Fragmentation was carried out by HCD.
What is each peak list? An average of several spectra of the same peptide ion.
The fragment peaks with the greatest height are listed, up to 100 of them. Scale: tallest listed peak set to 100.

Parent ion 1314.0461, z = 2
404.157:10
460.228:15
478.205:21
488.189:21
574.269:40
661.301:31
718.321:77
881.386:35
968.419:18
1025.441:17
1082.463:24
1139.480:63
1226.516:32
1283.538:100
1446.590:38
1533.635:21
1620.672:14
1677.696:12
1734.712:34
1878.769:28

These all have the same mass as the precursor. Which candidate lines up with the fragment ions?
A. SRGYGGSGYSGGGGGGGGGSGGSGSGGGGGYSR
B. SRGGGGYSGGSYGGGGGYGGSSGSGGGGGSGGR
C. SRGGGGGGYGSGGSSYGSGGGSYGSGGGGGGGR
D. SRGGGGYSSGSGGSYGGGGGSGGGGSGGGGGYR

SRGGGGGGYGSGGSSYGSGGGSYGSGGGGGGGR, candidate C. Matched b and y ion counts: 2 for A, 1 for B, 17 for C and 4 for D.

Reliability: 99%
Peak identities: 460.228 y(6)+ | 574.269 y(8)+ | 661.301 y(9)+ | 718.321 y(10)+ | 881.386 y(11)+ | 968.419 y(12)+ | 1025.441 y(13)+ | 1082.463 y(14)+ | 1139.480 y(15)+ | 1226.516 y(16)+ | 1283.538 y(17)+ | 1446.590 y(18)+ | 1533.635 y(19)+ | 1620.672 y(20)+ | 1677.696 y(21)+ | 1734.712 y(22)+ | 1878.769 y(24)+